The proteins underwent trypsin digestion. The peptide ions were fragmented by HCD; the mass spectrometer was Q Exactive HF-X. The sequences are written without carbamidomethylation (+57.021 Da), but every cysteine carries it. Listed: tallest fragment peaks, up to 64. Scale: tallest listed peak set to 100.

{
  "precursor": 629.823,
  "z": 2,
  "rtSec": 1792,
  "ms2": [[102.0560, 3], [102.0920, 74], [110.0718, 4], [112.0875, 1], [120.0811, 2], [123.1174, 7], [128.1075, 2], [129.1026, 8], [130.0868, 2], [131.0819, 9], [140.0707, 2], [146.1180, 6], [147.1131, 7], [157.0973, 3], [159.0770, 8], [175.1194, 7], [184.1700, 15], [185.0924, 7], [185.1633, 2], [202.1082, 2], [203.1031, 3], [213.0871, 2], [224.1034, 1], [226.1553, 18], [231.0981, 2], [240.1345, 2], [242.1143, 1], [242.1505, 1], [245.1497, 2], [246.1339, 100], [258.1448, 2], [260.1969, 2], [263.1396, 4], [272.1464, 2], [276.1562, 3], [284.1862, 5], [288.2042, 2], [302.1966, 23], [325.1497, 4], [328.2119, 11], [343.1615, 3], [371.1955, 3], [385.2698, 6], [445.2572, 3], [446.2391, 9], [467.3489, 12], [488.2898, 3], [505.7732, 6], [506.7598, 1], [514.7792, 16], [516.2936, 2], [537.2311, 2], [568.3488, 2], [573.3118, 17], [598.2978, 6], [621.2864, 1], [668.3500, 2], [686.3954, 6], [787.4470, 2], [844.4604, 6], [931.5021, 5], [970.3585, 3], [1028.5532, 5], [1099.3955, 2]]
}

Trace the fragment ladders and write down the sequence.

The precursor at m/z 629.823 with charge 2+ has a neutral mass of 1257.631 Da.

y fragments, read from the C-terminus, starting with one water and one proton (19.018):
y1 175.1194: +156.1016 = R
y? 445.2572: +270.1378 = a gap that fits N + R (order open)
y? 516.2936: +71.0364 = A
y? 573.3118: +57.0182 = G
y? 686.3954: +113.0836 = L/I
y? 787.4470: +101.0516 = T
y? 844.4604: +57.0134 = G
y? 931.5021: +87.0417 = S
y? 1028.5532: +97.0511 = P
From the last y ion up to MH+: 230.09 = a gap that fits E + T (order open)

These singly charged ions give only part of the sequence: [230.09]PSGTLGA[270.1378]R. Read L as L or I.

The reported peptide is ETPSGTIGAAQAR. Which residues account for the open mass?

230.09 Da is ET, whose residues add up to 230.090.
270.1378 Da is AQA, whose residues add up to 270.133.
Its calculated mass is 1257.631 Da, and the precursor gives 1257.631.

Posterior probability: 99%
Fragment ions: 102.0560 a1; 112.0875 imm(R-NH3); 175.1194 y1; 203.1031 a2; 213.0871 b2-H2O; 231.0981 b2; 445.2572 y4; 505.7732 y11-H2O^2; 514.7792 y11^2; 516.2936 y5; 573.3118 y6; 686.3954 y7; 787.4470 y8; 844.4604 y9; 931.5021 y10; 1028.5532 y11